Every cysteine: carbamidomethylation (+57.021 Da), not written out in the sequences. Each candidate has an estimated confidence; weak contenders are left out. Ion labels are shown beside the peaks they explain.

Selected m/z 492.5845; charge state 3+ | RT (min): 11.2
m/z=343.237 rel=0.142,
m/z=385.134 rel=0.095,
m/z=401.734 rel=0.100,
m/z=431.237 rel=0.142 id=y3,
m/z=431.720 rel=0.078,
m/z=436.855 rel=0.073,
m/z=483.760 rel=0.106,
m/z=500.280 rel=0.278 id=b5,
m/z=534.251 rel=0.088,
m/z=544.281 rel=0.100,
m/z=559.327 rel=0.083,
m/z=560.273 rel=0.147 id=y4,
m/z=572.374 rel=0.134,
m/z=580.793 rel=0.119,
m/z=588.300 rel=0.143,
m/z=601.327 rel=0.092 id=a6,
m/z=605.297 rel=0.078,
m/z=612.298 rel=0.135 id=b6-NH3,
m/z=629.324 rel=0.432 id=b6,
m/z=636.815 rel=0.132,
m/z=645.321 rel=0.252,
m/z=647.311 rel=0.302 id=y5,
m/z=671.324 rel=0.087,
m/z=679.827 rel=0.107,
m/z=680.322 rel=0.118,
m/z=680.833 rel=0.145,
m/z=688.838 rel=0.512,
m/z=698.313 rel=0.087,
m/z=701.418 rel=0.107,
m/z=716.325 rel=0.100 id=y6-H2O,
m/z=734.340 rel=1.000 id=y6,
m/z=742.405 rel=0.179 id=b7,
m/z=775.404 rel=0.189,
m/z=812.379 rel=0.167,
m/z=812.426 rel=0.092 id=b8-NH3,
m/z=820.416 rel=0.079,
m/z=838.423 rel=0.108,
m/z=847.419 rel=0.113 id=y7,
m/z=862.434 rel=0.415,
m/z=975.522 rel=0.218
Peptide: KVSNAEISSEQQR [about even] or VSNAEISSEQQRK [less likely]
Precursor neutral mass: 1474.732 Da

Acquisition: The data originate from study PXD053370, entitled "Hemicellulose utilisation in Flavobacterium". Taxonomy: Flavobacterium sp. F52. Experimental condition: strain: DSM2064 (UW101); material: whole cells; medium: minimal A medium with glucose. Digestion: trypsin. Acquisition was done on Orbitrap Fusion.